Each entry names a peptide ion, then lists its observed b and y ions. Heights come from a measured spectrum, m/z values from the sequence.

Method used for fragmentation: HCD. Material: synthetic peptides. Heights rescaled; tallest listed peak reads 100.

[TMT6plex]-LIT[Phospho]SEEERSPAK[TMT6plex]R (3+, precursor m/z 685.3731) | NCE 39
175.119 = 100 <y1>; 536.825 = 53 <y7 2+>; 343.254 = 43 <b1>; 601.346 = 39 <y8 2+>; 472.304 = 29 <y6 2+>; 709.383 = 20 <y10 2+>; 787.499 = 14 <y5>; 456.338 = 13 <b2>; 700.467 = 13 <y4>; 394.253 = 7 <y5 2+>

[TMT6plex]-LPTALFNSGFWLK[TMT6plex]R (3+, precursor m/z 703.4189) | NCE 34
883.501 = 100 <y13 2+>; 343.254 = 90 <b1>; 175.119 = 12 <y1>; 725.476 = 12 <b5>; 612.392 = 7 <b4>; 692.390 = 7 <y9 2+>; 967.569 = 6 <b13 2+>; 618.856 = 4 <y8 2+>; 748.932 = 4 <y10 2+>; 784.451 = 4 <y11 2+>
834.975 = 4 <y12 2+>; 416.274 = 3 <y4 2+>; 561.835 = 3 <y7 2+>; 518.319 = 2 <y6 2+>; 541.355 = 2 <b3>; 645.461 = 2 <y3>; 831.540 = 2 <y4>; 872.544 = 2 <b6>; 1035.630 = 2 <y6>; 1130.641 = 2 <b9>
1236.705 = 2 <y8>; 323.234 = 1 <y3 2+>; 489.808 = 1 <y5 2+>; 532.377 = 1 <y2>; 986.587 = 1 <b7>; 1122.662 = 1 <y7>

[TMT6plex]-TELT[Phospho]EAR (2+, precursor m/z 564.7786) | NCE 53
175.119 = 100 <y1>; 246.156 = 91 <y2>; 460.260 = 80 <b2>; 331.218 = 29 <b1>; 573.345 = 13 <b3>; 375.199 = 5 <y3>

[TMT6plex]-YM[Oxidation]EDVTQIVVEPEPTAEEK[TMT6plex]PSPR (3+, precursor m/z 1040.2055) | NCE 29
783.920 = 100 <y12 2+>; 1566.833 = 99 <y12>; 670.872 = 66 <y10 2+>; 1112.513 = 64 <b7>; 1340.737 = 47 <y10>; 883.407 = 46 <b5>; 1225.597 = 30 <b8>; 1695.875 = 25 <y13>; 1324.666 = 21 <b9>; 1794.943 = 21 <y14>
407.261 = 20 <y5 2+>; 984.455 = 19 <b6>; 848.441 = 15 <y13 2+>; 897.975 = 15 <y14 2+>; 1552.777 = 15 <b11>; 456.257 = 14 <y4>; 813.514 = 11 <y5>; 1423.734 = 10 <b10>; 1469.780 = 9 <y11>; 942.557 = 8 <y6>
947.510 = 8 <y15 2+>; 1894.012 = 8 <y15>; 1142.637 = 7 <y8>; 471.782 = 6 <y6 2+>; 393.234 = 5 <b1>; 1243.684 = 5 <y9>; 272.172 = 4 <y2>; 669.312 = 4 <b3>; 735.393 = 4 <y11 2+>; 1071.600 = 4 <y7>
1332.180 = 4 <b19 2+>; 540.269 = 3 <b2>; 571.822 = 3 <y8 2+>; 1168.139 = 3 <y19 2+>; 175.119 = 2 <y1>; 536.303 = 2 <y7 2+>; 1004.052 = 2 <y16 2+>; 1118.605 = 2 <y18 2+>; 1778.872 = 2 <b13>

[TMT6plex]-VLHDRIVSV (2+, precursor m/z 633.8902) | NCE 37
573.372 = 100 <y5>; 329.239 = 82 <b1>; 425.758 = 82 <b5 2+>; 694.409 = 73 <b4>; 938.542 = 73 <y8>; 442.323 = 45 <b2>; 531.835 = 45 <b7 2+>; 825.458 = 45 <y7>; 482.301 = 36 <b6 2+>; 575.351 = 36 <b8 2+>
205.118 = 27 <y2>; 347.708 = 18 <b4 2+>; 579.382 = 18 <b3>; 688.399 = 18 <y6>

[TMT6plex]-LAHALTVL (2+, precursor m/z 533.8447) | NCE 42
311.697 = 100 <b4 2+>; 414.291 = 88 <b2>; 551.350 = 57 <b3>; 622.387 = 31 <b4>; 343.254 = 14 <b1>; 368.239 = 10 <b5 2+>; 231.170 = 5 <y2>; 735.471 = 5 <b5>; 418.763 = 2 <b6 2+>

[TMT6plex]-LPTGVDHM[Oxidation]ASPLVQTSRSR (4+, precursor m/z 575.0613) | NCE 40
812.472 = 100 <b6>; 601.336 = 80 <y11 2+>; 343.254 = 76 <b1>; 598.376 = 53 <b4>; 522.301 = 49 <y9 2+>; 565.817 = 36 <y10 2+>; 475.269 = 34 <b7 2+>; 175.119 = 24 <y1>; 697.445 = 18 <b5>; 734.390 = 13 <y6>
541.355 = 12 <b3>; 606.332 = 10 <y5>; 548.787 = 9 <b8 2+>; 674.854 = 9 <y12 2+>; 417.233 = 8 <y7 2+>; 627.821 = 8 <b10 2+>; 833.459 = 8 <y7>; 262.151 = 7 <y2>; 584.305 = 7 <b9 2+>; 1043.596 = 7 <y9>
495.925 = 4 <y13 3+>; 782.424 = 4 <b13 2+>; 367.699 = 3 <y6 2+>; 473.775 = 3 <y8 2+>; 732.890 = 3 <b12 2+>; 743.383 = 3 <y13 2+>; 949.530 = 3 <b7>; 169.100 = 2 <y4 3+>; 303.670 = 2 <y5 2+>; 418.252 = 2 <y3>
440.307 = 2 <b2>; 450.238 = 2 <y12 3+>; 679.365 = 2 <b17 3+>; 1130.628 = 2 <y10>; 253.146 = 1 <y4 2+>

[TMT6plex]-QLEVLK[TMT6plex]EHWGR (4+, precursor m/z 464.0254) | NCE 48
358.229 = 100 <b1>; 471.313 = 40 <b2>; 600.355 = 39 <b3>; 418.220 = 27 <y3>; 175.119 = 24 <y1>; 232.140 = 16 <y2>; 555.279 = 11 <y4>; 699.424 = 7 <b4>; 521.293 = 5 <y6 2+>; 278.143 = 3 <y4 2+>
577.835 = 3 <y7 2+>; 585.387 = 3 <b6 2+>; 684.321 = 3 <y5>; 812.508 = 2 <b5>

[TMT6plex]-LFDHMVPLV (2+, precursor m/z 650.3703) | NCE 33
371.708 = 100 <b4 2+>; 328.223 = 94 <y3>; 972.517 = 61 <b6>; 873.449 = 60 <b5>; 437.228 = 57 <b5 2+>; 742.409 = 45 <b4>; 486.762 = 39 <b6 2+>; 605.350 = 35 <b3>; 231.170 = 17 <y2>; 427.292 = 6 <y4>
343.254 = 5 <b1>; 535.289 = 5 <b7 2+>; 490.323 = 4 <b2>; 591.831 = 3 <b8 2+>